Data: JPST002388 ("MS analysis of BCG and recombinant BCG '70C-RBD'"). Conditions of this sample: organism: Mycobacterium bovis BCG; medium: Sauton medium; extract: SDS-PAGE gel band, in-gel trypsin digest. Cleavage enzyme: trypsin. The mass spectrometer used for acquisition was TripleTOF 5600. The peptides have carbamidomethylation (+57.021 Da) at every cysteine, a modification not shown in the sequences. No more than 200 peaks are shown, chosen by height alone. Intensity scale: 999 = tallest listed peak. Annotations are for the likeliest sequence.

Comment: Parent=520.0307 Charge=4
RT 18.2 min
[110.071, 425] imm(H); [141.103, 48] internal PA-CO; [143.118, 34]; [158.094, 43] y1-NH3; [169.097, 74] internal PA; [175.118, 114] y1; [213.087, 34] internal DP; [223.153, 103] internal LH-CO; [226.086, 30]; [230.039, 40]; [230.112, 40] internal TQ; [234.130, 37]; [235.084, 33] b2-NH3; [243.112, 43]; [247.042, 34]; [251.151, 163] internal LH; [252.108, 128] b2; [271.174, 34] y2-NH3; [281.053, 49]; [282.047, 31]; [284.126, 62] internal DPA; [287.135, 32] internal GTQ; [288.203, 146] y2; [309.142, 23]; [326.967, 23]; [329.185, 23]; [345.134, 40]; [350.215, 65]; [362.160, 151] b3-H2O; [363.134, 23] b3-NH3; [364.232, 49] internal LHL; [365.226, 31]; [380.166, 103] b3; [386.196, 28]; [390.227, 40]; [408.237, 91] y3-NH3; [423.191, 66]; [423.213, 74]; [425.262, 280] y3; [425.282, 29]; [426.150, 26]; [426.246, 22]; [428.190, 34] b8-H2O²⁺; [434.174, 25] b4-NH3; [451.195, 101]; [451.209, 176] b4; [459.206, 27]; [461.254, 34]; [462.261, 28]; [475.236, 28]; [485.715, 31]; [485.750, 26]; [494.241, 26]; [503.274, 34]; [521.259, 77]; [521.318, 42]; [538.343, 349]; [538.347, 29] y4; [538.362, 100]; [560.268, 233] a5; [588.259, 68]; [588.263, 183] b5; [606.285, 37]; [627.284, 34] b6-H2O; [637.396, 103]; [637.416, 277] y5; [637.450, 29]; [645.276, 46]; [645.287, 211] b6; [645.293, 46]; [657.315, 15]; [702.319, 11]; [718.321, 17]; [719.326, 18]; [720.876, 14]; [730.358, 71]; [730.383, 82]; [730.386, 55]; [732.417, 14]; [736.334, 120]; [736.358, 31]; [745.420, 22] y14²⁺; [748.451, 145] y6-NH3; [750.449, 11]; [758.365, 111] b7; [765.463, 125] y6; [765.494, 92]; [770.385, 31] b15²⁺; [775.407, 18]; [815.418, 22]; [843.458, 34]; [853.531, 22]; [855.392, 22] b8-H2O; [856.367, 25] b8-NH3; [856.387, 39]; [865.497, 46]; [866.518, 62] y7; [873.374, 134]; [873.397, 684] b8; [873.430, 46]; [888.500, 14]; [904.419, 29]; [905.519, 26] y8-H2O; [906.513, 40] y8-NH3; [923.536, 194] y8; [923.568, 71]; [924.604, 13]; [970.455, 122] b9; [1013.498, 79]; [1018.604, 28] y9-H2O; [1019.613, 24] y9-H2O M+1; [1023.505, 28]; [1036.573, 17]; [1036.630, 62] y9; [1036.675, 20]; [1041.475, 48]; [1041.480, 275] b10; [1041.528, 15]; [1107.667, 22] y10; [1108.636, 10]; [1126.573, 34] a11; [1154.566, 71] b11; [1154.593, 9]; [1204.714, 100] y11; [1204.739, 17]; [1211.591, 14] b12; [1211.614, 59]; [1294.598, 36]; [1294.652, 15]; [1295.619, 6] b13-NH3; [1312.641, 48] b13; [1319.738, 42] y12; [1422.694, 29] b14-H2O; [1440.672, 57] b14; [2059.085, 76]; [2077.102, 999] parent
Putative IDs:
* HNQAHGIDPALGTQVLHLR | 99%
Modified residues: none | Elemental formula: C90H145N31O26 | Observed mass: 2076.094 Da | Order not shown by the fragments: H1-N2